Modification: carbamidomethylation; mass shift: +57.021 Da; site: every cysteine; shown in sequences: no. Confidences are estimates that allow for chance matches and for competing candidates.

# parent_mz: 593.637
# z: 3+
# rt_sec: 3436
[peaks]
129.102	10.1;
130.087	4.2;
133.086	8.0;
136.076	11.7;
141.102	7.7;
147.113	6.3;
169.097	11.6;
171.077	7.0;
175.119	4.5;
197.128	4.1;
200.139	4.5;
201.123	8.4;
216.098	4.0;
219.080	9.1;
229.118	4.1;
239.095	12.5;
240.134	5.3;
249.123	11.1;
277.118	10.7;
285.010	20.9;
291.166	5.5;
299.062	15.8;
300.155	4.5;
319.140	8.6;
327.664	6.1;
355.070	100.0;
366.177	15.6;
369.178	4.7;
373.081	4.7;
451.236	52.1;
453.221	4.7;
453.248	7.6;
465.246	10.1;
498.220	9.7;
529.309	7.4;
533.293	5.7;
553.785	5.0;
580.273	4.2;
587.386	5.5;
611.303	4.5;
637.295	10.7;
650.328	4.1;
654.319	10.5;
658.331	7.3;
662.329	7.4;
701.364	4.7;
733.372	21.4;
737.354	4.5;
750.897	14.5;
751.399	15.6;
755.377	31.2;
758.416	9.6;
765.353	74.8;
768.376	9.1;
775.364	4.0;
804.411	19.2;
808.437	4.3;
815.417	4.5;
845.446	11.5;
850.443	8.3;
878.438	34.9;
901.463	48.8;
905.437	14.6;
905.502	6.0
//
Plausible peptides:
1. DIHVN[Deamidated]GQLPAAEEISGK	very strong
Modified residues: deamidation on N5; Formula: C76H123N21O28; Calculated mass: 1777.8846 Da; Intensity explained: 48%; Order not fixed by the main ion series: D1-I2, E13-I14, S15-G16
Fragment assignments: 147.113 = y1, 291.166 = y3, 533.293 = y5, 662.329 = y6, 733.372 = y7, 804.411 = y8, 901.463 = y9, 451.236 = y9++, 229.118 = b2, 366.177 = b3, 465.246 = b4, 580.273 = b5, 637.295 = b6, 765.353 = b7, 878.438 = b8, 129.102 = y1-H2O, 130.087 = y1-NH3, 201.123 = a2, 737.354 = a7, 850.443 = a8, 141.102 = int. PA-CO, 169.097 = int. PA, 240.134 = int. PAA, 369.178 = int. PAAE, 498.220 = int. PAAEE, 611.303 = int. PAAEEI

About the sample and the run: Organism of origin: Homo sapiens. Sample details: strain: A549; material: cells; treatment: TNF-alpha; extract: FLAG-TNF receptor complex pull-down, in-gel digestion; method: SILAC labelling; fraction: 4. The sample was digested using trypsin. Fragmented by HCD.